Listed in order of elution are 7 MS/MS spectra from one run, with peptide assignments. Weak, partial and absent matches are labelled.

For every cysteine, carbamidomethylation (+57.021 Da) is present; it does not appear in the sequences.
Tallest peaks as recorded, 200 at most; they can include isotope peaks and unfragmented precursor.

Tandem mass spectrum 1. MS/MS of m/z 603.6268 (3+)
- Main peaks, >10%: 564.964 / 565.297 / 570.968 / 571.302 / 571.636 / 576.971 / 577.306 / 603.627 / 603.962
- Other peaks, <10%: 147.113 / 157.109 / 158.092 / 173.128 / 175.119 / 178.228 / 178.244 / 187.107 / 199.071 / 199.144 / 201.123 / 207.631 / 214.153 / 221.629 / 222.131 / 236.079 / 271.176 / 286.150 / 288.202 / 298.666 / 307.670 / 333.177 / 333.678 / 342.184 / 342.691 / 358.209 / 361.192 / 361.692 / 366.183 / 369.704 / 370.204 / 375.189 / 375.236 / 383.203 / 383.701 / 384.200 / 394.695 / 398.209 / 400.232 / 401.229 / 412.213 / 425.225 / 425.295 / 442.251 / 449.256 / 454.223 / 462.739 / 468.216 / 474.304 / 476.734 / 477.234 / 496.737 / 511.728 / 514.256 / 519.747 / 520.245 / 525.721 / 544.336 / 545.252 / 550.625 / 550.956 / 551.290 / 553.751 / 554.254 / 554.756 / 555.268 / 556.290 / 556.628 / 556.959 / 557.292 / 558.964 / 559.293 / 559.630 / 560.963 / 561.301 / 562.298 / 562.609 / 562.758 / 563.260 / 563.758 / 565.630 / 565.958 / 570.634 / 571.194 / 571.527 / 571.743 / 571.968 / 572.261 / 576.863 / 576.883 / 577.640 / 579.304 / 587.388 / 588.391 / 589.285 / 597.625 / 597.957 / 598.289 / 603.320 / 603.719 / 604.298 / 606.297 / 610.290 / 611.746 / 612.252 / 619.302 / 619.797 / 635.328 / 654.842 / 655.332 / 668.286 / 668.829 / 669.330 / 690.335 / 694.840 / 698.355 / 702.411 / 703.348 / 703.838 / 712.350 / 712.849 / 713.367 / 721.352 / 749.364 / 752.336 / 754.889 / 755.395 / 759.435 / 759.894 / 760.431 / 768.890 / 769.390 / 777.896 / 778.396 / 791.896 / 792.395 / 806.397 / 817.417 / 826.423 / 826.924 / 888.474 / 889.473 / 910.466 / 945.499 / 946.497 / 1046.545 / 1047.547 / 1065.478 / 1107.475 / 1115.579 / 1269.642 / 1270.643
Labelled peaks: y1 +R (175.119); y2 +L (288.202); y3 +S (375.236); y4 +V (474.304); y5 +L (587.388); y6 +D (702.411); y7 +G (759.435); y8 +E (888.474); y9 +G (945.499); y10 +T (1046.545); b2 +RE (286.150); b3 +R (442.251); b3++ (221.629); b5++ +PG (298.666); b9++ (525.721); b11++ +GD (611.746); b12++ +L (668.286); y1-H2O (157.109); y1-NH3 (158.092); y2-NH3 (271.176); y3-NH3 (358.209); y13-H3PO4 (1269.642); y13-H3PO4++ (635.328); y15-H3PO4++ (777.896); b3-NH3 (425.225); b5-NH3 (579.304); b6-H3PO4++ (333.177); b7-H3PO4++ (383.701); b8-H3PO4++ (412.213); b9-H3PO4++ (476.734); b11-H3PO4++ (562.758); b12-H3PO4++ (619.302); b13-H3PO4++ (668.829); b14-H3PO4++ (712.350); b14-H2O++ (752.336); b15-H3PO4++ (768.890); precursor-H3PO4+++ (570.968); precursor-H2O+++ (597.625); precursor+++ (603.627); int(SL-CO) (173.128); int(VS) (187.107); int(SL) (201.123); int(ERP) (383.203); b3++ M+1 (222.131); b6-H3PO4++ M+1 (333.678); b7-H3PO4++ M+1 (384.200); b9-H3PO4++ M+1 (477.234); b11-H3PO4++ M+1 (563.260); b11-H3PO4++ M+2 (563.758); precursor-H3PO4+++ M+1 (571.302); precursor-H3PO4+++ M+2 (571.636); precursor-H3PO4+++ M+3 (571.968); y5 M+1 (588.391); precursor-H2O+++ M+1 (597.957); precursor-H2O+++ M+2 (598.289); precursor+++ M+1 (603.962); precursor+++ M+2 (604.298); b11++ M+1 (612.252); b13-H3PO4++ M+1 (669.330); b14-H3PO4++ M+1 (712.849); b15-H3PO4++ M+1 (769.390); y15-H3PO4++ M+1 (778.396); y8 M+1 (889.473); y9 M+1 (946.497); y10 M+1 (1047.547); y13-H3PO4 M+1 (1270.643)
Peptide call: RERPGS[Phospho]TGEGDLVSLR
Probability correct: 0.98
Modifications: phosphorylation on S6
Precursor error: +0.4 ppm
Intensity explained: 73%
Bonds covered: 13 of 15

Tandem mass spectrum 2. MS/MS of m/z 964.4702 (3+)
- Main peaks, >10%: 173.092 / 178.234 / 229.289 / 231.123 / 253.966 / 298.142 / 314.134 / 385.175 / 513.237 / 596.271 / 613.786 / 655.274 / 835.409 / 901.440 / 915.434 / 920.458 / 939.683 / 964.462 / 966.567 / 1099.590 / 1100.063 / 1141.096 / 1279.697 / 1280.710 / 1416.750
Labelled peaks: y8 (966.567); y11 +PTD (1279.697); y12 +H (1416.750); y19++ (1099.590); b3 +SPE (314.134); b4 +A (385.175); b5 +Q (513.237); y20-H3PO4++ (1141.096); b6-H3PO4 (596.271); b9-H3PO4 (920.458); precursor+++ (964.462); y11 M+1 (1280.710)
Peptide call: SPEAQT[Phospho]PVQEEAKHPTDIRPPEQVK
Probability correct: 0.90
Modifications: phosphorylation on T6
Precursor error: +0.9 ppm
Intensity explained: 65%
Bonds covered: 7 of 24

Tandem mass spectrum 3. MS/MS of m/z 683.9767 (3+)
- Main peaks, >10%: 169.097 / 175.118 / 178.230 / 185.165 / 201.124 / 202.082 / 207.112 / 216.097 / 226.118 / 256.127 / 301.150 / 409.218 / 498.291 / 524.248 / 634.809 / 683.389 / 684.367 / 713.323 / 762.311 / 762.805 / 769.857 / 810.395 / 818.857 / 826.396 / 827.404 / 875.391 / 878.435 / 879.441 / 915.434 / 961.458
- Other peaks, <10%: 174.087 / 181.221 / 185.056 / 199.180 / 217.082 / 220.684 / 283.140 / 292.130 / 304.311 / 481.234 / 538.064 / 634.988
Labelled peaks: y1 +R (175.118); y3 +SF (409.218); y4 +D (524.248); y7 +PEK (878.435); y12++ (762.311); y14++ +LL (875.391); b2 +SN (202.082); b3 +V (301.150); y8-H3PO4++ (481.234); y12-H3PO4++ (713.323); y13-H3PO4++ (769.857); y14-H3PO4++ (826.396); b2-NH3 (185.056); b3-H2O (283.140); a2 (174.087); int(LS) (201.124); y7 M+1 (879.441)
Peptide call: SNVLLSFDDT[Phospho]PEKDSFR
Probability correct: 0.90
Other contenders: SNVLLS[Phospho]FDDTPEKDSFR, 0.10
Same sequence; the site is what is uncertain.
Modifications: phosphorylation on T10
Precursor error: -0.5 ppm
Intensity explained: 48%
Bonds covered: 7 of 16

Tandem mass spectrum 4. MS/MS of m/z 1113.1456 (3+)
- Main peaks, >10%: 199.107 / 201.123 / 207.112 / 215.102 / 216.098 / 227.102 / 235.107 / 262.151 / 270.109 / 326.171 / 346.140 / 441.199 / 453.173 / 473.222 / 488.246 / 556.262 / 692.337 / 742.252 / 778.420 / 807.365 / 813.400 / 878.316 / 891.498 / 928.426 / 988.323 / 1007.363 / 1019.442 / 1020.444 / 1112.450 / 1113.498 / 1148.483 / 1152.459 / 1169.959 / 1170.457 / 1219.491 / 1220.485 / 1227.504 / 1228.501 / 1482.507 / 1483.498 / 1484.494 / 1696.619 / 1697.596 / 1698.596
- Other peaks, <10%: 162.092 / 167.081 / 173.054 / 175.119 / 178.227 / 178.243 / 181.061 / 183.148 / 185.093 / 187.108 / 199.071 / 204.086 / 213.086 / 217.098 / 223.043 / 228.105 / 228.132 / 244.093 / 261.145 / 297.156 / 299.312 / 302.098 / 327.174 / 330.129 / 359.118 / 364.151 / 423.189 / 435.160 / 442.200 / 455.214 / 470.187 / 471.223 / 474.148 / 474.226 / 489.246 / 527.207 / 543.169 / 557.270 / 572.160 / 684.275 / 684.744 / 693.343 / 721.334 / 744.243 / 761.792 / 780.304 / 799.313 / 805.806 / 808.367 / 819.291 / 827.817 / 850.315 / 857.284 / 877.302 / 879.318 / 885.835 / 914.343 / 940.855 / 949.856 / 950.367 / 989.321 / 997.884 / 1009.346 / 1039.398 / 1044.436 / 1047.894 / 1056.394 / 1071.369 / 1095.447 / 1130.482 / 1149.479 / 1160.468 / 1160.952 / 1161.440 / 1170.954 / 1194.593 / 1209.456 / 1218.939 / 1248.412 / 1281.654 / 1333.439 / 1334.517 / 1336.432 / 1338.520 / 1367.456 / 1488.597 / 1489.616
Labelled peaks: y1 +R (175.119); y2 +S (262.151); y4 +PE (488.246); y6 +GF (692.337); y7 +D (807.365); y9 +PD (1019.442); y10 +E (1148.483); b2 +SQ (216.098); b7 (778.420); b8 +I (891.498); b11 +GMD (1194.593); b16++ (813.400); y4-NH3 (471.223); y10-H2O (1130.482); b2-NH3 (199.071); int(GDA) (244.093); int(PGD) (270.109); int(PGDAE) (470.187); y4 M+1 (489.246); y6 M+1 (693.343); y7 M+1 (808.367); y9 M+1 (1020.444); y10 M+1 (1149.479)
Peptide call: SQLQALHIGMDSSSIGS[Phospho]GPGDAEPDDGFPESR
Probability correct: 0.50
Other contenders: SQLQALHIGMDSSS[Phospho]IGSGPGDAEPDDGFPESR, 0.15; SQLQALHIGMDS[Phospho]SSIGSGPGDAEPDDGFPESR, 0.15; SQLQALHIGMDSS[Phospho]SIGSGPGDAEPDDGFPESR, 0.10
Same sequence; the site is what is uncertain.

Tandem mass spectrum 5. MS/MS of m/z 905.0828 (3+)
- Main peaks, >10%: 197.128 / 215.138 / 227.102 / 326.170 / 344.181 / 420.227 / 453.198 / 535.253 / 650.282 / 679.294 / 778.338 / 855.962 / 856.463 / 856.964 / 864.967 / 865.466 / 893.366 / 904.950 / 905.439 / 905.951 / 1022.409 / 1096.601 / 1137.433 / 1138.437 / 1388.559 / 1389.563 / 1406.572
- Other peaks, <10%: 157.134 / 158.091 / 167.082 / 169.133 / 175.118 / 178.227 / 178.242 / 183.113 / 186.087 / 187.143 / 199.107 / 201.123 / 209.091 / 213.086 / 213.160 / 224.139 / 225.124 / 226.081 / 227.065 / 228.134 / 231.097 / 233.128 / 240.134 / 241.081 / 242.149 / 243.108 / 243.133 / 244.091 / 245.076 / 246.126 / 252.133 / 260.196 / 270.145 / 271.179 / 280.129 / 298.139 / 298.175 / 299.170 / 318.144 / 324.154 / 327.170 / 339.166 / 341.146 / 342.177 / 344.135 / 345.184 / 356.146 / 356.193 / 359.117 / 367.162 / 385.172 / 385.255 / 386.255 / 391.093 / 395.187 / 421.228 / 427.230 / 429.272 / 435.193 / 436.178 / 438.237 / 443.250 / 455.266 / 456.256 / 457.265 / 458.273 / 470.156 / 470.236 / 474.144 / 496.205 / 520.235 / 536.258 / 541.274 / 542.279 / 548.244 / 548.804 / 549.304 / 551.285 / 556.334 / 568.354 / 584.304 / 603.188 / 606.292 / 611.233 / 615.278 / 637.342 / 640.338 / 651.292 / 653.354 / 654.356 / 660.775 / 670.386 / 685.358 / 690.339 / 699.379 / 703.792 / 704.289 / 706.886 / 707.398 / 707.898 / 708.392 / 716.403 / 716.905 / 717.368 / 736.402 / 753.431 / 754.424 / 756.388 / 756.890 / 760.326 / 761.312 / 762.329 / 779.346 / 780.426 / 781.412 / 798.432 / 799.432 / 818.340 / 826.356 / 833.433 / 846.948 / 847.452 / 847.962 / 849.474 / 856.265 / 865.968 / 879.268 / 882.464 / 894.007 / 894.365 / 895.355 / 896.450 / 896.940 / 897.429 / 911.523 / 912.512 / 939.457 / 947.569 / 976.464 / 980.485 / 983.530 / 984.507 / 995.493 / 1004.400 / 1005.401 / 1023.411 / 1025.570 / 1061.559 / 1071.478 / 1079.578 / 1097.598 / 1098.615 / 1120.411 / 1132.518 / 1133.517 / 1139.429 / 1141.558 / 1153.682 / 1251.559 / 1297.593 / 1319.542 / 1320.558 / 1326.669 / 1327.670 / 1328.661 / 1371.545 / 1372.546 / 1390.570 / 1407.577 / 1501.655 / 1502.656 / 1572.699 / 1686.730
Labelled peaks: y2 +IK (260.196); y3 +C (420.227); y4 +D (535.253); y5 +D (650.282); y6 +Q (778.338); y7 +D (893.366); y8 +E (1022.409); y9 +D (1137.433); b2 +IT (215.138); b3 +E (344.181); b4 +I (457.265); b5 +V (556.334); b7 +NQ (798.432); b8 +L (911.523); b9 +N (1025.570); b10 +A (1096.601); y6-H2O (760.326); y6-NH3 (761.312); y8-H2O (1004.400); y9-NH3 (1120.411); y11-H3PO4 (1319.542); y12-H3PO4 (1406.572); y12-H3PO4++ (703.792); b2-H2O (197.128); b3-H2O (326.170); b6-NH3 (653.354); b7-H2O (780.426); b7-NH3 (781.412); b10-NH3 (1079.578); a2 (187.143); a4 (429.272); int(LNA) (299.170); int(VNQ) (342.177); int(NQL) (356.193); int(DQD) (359.117); int(DDC) (391.093); int(QLNA) (427.230); int(TEIV) (443.250); int(NQLN) (470.236); int(DQDD) (474.144); b3 M+1 (345.184); y3 M+1 (421.228); y4 M+1 (536.258); y12-H3PO4++ M+1 (704.289); y6 M+1 (779.346); b7 M+1 (799.432); y7 M+1 (894.365); y8-H2O M+1 (1005.401); y8 M+1 (1023.411); b10 M+1 (1097.598); y9 M+1 (1138.437); y12-H3PO4 M+1 (1407.577)
Peptide call: ITEIVNQLNALSS[Phospho]LDEDQDDCIK
Probability correct: 0.65
Other contenders: ITEIVNQLNALS[Phospho]SLDEDQDDCIK, 0.30
Same sequence; the site is what is uncertain.

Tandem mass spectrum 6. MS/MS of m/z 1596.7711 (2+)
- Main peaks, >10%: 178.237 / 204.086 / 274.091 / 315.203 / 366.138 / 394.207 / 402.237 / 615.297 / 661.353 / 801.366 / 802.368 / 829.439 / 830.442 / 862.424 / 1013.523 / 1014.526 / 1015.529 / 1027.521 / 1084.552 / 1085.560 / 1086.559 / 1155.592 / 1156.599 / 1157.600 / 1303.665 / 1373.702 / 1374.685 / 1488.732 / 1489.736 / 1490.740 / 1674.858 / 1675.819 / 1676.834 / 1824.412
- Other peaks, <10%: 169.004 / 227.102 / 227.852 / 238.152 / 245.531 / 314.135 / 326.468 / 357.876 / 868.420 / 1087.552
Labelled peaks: y3 +PAK (315.203); y4 +S (402.237); y7 +STA (661.353); y9 +PA (829.439); y11 +PS (1013.523); y12 +A (1084.552); y13 +A (1155.592); y15 +AF (1373.702); y16 +D (1488.732); y18 +SV (1674.858); b5-H3PO4 (394.207); int(PE) (227.102); int(PES) (314.135); int(PESSLT) (615.297); y9 M+1 (830.442); y11 M+1 (1014.526); y11 M+2 (1015.529); y12 M+1 (1085.560); y12 M+2 (1086.559); y13 M+1 (1156.599); y13 M+2 (1157.600); y16 M+1 (1489.736); y16 M+2 (1490.740)
Peptide call: GAS[Phospho]PVPESSLTADLLSVDAFAAPSPASTASPAK
Probability correct: 0.45
Other contenders: GASPVPES[Phospho]SLTADLLSVDAFAAPSPASTASPAK, 0.15; GASPVPESS[Phospho]LTADLLSVDAFAAPSPASTASPAK, 0.15; GASPVPESSLT[Phospho]ADLLSVDAFAAPSPASTASPAK, 0.10
Same sequence; the site is what is uncertain.

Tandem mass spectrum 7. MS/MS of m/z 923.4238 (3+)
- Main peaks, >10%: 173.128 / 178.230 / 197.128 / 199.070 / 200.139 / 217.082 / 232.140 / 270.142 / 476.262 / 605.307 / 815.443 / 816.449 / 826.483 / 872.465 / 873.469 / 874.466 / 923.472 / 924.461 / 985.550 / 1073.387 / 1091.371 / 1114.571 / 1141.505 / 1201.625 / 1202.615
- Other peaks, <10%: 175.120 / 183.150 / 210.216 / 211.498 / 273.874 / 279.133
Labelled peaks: y1 +R (175.120); y2 +G (232.140); y4 +LM (476.262); y5 +E (605.307); y7 +PL (815.443); y8 +G (872.465); y9 +L (985.550); y11 +SE (1201.625); b9-H2O (1073.387); int(DT-H2O) (199.070); int(DT) (217.082); y7 M+1 (816.449); y8 M+1 (873.469); y8 M+2 (874.466)
Peptide call: KGS[Phospho]LS[Phospho]IEDTFESISELGPLELMGR
Probability correct: 0.25
Other contenders: KGSLS[Phospho]IEDTFES[Phospho]ISELGPLELMGR, 0.20; KGS[Phospho]LSIEDTFES[Phospho]ISELGPLELMGR, 0.15; KGSLS[Phospho]IEDT[Phospho]FESISELGPLELMGR, 0.10
Same sequence; the site is what is uncertain.

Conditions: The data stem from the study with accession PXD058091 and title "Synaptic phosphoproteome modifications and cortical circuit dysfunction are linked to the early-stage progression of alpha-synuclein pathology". The sample comes from Mus musculus. Experimental condition: strain: C57; material: sensorimotor cortex homogenate; treatment: alpha-synuclein preformed fibrils; time: 3 months post-injection; extract: phosphopeptide enrichment (PolyMAC). Proteolysis was carried out with trypsin. Fragmentation by HCD; spectra measured on Orbitrap Fusion Lumos.